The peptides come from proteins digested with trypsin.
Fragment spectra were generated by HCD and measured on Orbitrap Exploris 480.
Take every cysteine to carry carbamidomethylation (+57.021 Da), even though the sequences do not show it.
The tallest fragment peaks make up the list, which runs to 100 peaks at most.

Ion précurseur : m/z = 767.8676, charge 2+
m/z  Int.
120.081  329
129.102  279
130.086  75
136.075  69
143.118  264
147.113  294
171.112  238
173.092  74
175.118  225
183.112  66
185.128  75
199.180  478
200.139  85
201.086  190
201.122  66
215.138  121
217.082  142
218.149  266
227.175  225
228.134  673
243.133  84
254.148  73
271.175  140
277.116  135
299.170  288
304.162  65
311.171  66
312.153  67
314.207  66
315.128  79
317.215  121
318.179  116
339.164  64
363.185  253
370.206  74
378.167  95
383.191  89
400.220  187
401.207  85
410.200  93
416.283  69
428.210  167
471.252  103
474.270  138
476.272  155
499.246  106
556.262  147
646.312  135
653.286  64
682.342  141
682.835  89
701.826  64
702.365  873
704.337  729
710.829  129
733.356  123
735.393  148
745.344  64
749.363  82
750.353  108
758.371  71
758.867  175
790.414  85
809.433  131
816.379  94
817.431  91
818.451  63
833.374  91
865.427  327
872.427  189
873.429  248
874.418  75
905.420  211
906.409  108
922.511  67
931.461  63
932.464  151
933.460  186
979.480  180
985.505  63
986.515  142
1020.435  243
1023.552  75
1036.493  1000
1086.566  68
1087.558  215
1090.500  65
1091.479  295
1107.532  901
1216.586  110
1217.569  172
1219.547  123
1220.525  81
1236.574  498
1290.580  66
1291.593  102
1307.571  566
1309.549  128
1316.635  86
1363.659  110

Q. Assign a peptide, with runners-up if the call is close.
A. GGLAEAGNYPELSEK, 0.90

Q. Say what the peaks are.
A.
147.11: y1+
363.19: y3+
476.27: y4+
702.37: y6+
865.43: y7+
979.48: y8+
1036.49: y9+
1107.53: y10+
1236.57: y11+
228.13: b3+
299.17: b4+
428.21: b5+
499.25: b6+
556.26: b7+
833.37: b9+
129.10: y1-H2O+
130.09: y1-NH3+
1090.50: y10-NH3+
1219.55: y11-NH3+
1290.58: y12-NH3+
410.20: b5-H2O+
653.29: b8-NH3+
200.14: a3+
271.18: a4+
400.22: a5+
471.25: a6+
758.87: prec-H2O++
136.08: immonium Y
1291.59: y12-NH3+ isotope
Likely also present: ILSEADGDCVGIER/2 at m/z 767.36, with y1+ 175.12, b2+ 227.18, y2+ 304.16, b3+ 314.21, y4+ 474.27, y9+ 1020.44, y10+ 1091.48, y11+ 1220.53